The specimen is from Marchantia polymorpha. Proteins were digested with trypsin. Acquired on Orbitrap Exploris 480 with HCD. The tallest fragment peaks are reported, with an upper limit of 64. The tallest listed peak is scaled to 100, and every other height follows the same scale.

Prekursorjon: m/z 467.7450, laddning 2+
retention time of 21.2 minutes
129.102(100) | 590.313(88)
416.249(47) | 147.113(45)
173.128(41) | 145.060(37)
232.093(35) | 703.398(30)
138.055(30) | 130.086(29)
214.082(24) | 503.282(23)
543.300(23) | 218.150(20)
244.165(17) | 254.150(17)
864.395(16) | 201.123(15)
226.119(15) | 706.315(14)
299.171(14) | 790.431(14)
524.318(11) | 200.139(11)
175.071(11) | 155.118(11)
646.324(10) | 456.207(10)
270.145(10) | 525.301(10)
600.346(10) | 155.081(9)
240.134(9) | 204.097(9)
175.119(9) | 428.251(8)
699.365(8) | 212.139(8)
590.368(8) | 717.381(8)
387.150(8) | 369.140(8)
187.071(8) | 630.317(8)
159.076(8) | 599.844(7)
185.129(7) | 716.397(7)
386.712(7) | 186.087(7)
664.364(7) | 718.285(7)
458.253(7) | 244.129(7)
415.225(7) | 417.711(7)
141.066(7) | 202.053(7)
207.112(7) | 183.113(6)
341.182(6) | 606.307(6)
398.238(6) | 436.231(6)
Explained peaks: 147.113 [y1 +K], 218.150 [y2 +A], 416.249 [y4 +PT], 503.282 [y5 +S], 590.313 [y6 +S], 703.398 [y7 +L], 790.431 [y8 +S], 145.060 [b2 +SG], 232.093 [b3 +S], 129.102 [y1-18], 130.086 [y1-17], 200.139 [y2-18], 201.123 [y2-17], 398.238 [y4-18], 386.712 [y8-18^2+], 415.225 [y9-18^2+], 214.082 [b3-18], 204.097 [a3], 175.071 [internal-SS], 270.145 [internal-PTA]
Ranking:
1. SGSLSSPTAK, 99%
Mods: none
Formula: C38H67N11O16
Monoisotopic mass: 933.4767 Da
Share of listed intensity explained: 55%
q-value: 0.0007
Order not shown by the fragments: S1-G2, P7-T8